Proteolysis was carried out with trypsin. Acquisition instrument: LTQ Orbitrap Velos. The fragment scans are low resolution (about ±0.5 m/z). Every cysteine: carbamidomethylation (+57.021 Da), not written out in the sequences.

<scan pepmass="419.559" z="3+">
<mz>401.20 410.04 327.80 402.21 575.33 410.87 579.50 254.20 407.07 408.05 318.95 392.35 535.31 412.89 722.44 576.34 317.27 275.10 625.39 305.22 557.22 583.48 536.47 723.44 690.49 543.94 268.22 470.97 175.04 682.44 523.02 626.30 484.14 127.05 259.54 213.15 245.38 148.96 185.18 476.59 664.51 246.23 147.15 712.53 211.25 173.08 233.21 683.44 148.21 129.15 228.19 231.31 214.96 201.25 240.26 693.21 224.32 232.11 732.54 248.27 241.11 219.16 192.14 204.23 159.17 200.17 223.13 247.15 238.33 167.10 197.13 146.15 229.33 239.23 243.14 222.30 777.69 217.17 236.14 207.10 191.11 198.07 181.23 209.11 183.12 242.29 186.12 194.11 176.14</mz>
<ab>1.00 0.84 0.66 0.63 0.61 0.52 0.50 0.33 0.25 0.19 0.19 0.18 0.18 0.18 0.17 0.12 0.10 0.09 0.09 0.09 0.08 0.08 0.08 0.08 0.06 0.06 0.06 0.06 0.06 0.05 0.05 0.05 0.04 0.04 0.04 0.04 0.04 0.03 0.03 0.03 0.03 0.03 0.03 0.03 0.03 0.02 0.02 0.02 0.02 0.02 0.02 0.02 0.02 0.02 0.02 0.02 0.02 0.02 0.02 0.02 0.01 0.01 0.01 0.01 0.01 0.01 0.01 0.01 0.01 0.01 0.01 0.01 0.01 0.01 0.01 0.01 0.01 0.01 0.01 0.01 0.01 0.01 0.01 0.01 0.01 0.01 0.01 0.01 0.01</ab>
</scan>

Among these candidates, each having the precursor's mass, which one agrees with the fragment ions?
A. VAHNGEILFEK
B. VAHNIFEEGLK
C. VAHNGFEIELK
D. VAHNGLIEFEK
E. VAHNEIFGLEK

The answer is VAHNIFEEGLK, option B. How many b and y ions does each candidate match? 7 for A, 13 for B, 6 for C, 5 for D and 6 for E.

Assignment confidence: very strong, 99%
Fragment matches:
147.15: y1 +K
317.27: y3 +GL
575.33: y5 +EE
722.44: y6 +F
543.94: y9 2+ +HNI
579.50: y10 2+ +A
535.31: b5
268.22: b5 2+
682.44: b6 +F
470.97: b8 2+ +EE
129.15: y1-H2O
536.47: b5 isotope
576.34: y5 isotope
683.44: b6 isotope
723.44: y6 isotope